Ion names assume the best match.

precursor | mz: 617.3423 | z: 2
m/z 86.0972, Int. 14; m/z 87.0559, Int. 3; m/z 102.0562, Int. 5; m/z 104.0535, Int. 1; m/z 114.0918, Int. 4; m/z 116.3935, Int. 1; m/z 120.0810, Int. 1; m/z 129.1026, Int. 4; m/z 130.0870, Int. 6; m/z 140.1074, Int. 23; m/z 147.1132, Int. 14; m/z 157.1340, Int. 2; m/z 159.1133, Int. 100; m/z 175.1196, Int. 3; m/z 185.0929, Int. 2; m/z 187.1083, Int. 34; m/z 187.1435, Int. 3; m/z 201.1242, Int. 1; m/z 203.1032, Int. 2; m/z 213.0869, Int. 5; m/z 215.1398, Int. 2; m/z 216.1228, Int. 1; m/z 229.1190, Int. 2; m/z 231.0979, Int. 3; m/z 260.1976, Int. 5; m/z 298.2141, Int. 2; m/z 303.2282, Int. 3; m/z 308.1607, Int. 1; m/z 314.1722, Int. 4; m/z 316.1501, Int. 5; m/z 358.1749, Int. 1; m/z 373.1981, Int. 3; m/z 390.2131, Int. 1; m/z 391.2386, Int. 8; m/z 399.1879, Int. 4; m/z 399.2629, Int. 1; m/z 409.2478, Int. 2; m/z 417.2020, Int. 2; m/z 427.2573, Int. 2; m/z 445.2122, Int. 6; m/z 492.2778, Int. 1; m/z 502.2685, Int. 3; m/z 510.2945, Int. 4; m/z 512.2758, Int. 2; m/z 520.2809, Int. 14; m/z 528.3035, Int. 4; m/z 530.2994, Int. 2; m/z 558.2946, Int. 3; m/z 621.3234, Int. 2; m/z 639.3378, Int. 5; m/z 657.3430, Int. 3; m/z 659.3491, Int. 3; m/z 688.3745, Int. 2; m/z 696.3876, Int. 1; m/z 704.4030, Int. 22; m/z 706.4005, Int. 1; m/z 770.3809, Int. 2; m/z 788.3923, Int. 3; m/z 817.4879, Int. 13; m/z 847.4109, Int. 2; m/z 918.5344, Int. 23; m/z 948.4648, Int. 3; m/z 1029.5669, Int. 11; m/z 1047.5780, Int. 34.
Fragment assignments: y1 +K 147.1132; y2 +I 260.1976; y3 +M 391.2386; y4 +E 520.2809; y5 +K(prop) 704.4030; y6 +L 817.4879; y6(2+) 409.2478; y7 +T 918.5344; y8 +E 1047.5780; b2 +SV 187.1083; b3 +E 316.1501; b4 +T 417.2020; y1-H2O 129.1026; y1-NH3 130.0870; y4-H2O 502.2685; y8-H2O 1029.5669; b4-H2O 399.1879; b5-H2O 512.2758; b6-H2O 696.3876; a2 159.1133; internal TL-CO 187.1435; internal VE-CO 201.1242; internal ET-CO 203.1032; internal ET-H2O 213.0869; internal TL 215.1398; internal VE 229.1190; internal ET 231.0979; internal LK(prop) 298.2141; internal K(prop)E 314.1722; internal TLK(prop) 399.2629; internal LK(prop)E 427.2573; internal K(prop)EM 445.2122; internal ETLK(prop) 528.3035; internal LK(prop)EM 558.2946; immonium L/I 86.0972; immonium E 102.0562; immonium M 104.0535
Likeliest peptide: SVETLK(prop)EMIK
Chance of being right: 0.90
Modified residues: propionylation on K6; Elemental formula: C54H96N12O18S; Mass error: +1.2 ppm; Share of listed intensity explained: 82%; Bonds covered: 8 of 9; Source protein: Pyruvate kinase PKM (PKM, P14618); Location: 57-66; Organism: Homo sapiens; Neutral mass: 1232.670 Da

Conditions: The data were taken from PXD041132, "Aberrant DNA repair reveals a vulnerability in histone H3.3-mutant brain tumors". The sample comes from Homo sapiens. Sample details: strain: U2OS; material: cells (histone gel bands from total extract). The proteins were cleaved with trypsin. Instrument: Q Exactive HF, HCD.